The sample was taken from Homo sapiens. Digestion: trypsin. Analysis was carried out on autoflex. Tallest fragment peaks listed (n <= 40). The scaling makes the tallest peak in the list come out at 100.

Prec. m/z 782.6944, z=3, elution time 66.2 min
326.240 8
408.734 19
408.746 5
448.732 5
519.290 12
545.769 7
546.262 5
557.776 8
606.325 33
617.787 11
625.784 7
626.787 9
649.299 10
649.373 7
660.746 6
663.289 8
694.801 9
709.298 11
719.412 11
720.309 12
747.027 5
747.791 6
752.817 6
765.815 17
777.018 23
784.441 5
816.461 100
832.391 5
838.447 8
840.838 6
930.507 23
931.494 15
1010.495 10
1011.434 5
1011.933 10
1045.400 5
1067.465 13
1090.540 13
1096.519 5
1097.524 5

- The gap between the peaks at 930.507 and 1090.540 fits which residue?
  Difference 160.033, in line with cysteine (C) with carbamidomethylation (residue mass 160.031).

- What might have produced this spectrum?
  LVIWHGMGDSC(+57.02)C(+57.02)NPLSMGAIK
Posterior probability: 0.99

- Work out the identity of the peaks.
  326.240 [b3]; 408.734 [y8^2+]; 519.290 [y5]; 545.769 [y10^2+]; 606.325 [y6]; 625.784 [y11^2+]; 649.373 [b5]; 719.412 [y7]; 765.815 [b13^2+]; 777.018 [precursor-17^3+]; 816.461 [y8]; 840.838 [y16-17^2+]; 930.507 [y9]; 1067.465 [y19^2+]; 1090.540 [y10]; 1096.519 [b10]; 1097.524 [b10 isotope]

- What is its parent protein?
  Palmitoyl-protein thioesterase 1 (PPT1, P50897), residues 35 to 55.

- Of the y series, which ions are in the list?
  y5, y6, y7, y8, y9, y10, y11 and y19.